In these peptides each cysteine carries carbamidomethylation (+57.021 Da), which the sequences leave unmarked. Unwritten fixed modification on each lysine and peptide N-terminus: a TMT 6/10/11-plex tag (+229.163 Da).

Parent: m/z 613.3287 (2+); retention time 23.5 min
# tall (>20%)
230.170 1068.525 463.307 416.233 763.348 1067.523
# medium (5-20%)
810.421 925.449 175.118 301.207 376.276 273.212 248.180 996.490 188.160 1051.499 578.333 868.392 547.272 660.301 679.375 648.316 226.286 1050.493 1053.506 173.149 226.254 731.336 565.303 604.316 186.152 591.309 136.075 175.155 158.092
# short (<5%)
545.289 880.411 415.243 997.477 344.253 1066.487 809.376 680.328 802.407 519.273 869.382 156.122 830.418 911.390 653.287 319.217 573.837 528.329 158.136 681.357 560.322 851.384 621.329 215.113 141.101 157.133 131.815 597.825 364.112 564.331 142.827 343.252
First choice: ADMTDSK, confident, 99%
Modified residues: only the fixed ones
Chemical formula: C45[13C]8H90N10[15N]2O18S
Explained intensity: 53%
Backbone bonds with an ion: 6 of 6
Precursor neutral mass: 1224.643 Da
Order taken from the database: none
Fragment ions: tag ion 230.170, a1 273.212, b1 301.207, y1 376.276, b2 416.233, y2 463.307, a3 519.273, b3 547.272, y3-H2O 560.322, y3 578.333, parent-H2O(2+) 604.316, b4 648.316, y4 679.375, b5 763.348, y5 810.421, y6 925.449

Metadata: The specimen is from Homo sapiens. Recorded for this sample: strain: SaOS-2; material: osteosarcoma cells; tmt mix: MST4 overexpression and empty vector control, three replicates each. Cleavage enzyme: trypsin. Fragmentation was carried out by HCD, with Orbitrap Fusion as the instrument.